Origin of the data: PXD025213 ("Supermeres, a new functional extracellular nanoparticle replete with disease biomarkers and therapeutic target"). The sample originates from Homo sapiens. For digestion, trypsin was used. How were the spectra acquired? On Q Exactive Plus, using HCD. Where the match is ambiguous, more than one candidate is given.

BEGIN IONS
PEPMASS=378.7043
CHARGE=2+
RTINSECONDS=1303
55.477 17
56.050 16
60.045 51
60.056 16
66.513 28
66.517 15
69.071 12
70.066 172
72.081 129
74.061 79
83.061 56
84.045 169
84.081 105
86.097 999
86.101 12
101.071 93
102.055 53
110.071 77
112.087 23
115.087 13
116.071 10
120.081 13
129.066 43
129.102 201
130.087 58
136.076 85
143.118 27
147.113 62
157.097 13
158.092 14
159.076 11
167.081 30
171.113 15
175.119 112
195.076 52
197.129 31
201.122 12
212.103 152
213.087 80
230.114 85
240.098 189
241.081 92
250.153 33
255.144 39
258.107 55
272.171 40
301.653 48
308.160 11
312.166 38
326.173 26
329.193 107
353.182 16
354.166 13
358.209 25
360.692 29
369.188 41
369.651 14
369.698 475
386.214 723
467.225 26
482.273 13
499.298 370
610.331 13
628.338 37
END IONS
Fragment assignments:
| m/z | ion |
|---|---|
| 86.097 | Imm-L/I |
| 386.214 | y4 |
| 369.698 | p-H2O++ |
| 499.298 | y5 |
| 240.098 | b2-H2O |
| 70.066 | Imm-P |
| 84.045 | Imm-E-H2O |
| 212.103 | int(GGP) |
| 175.119 | y1 |
| 329.193 | y3 |
| 101.071 | a1 |
| 241.081 | b2-NH3 |
| 230.114 | a2 |
| 258.107 | b2 |
| 102.055 | Imm-E |
| 369.188 | y4-NH3 |
| 272.171 | y2 |
| 255.144 | y2-NH3 |
| 312.166 | y3-NH3 |
| 628.338 | y6 |
| 250.153 | y5++ |
| 143.118 | int(IG-CO) |
| 467.225 | b5-H2O |
| 112.087 | Imm-R-NH3 |
| 353.182 | b3-H2O |
| 171.113 | int(IG) |
| 158.092 | y1-NH3 |
| 354.166 | b3-NH3 |
| 482.273 | y5-NH3 |
| 610.331 | y6-H2O |
Candidate peptides:
1) QEIGGPR, high, 99%
Elemental formula: C31H53N11O11
Calculated monoisotopic mass: 755.3926 Da
Mass error: +1.9 ppm
Bond coverage: 6 of 6
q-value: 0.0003
Precursor neutral mass: 755.394 Da
Order not fixed by the main ion series: none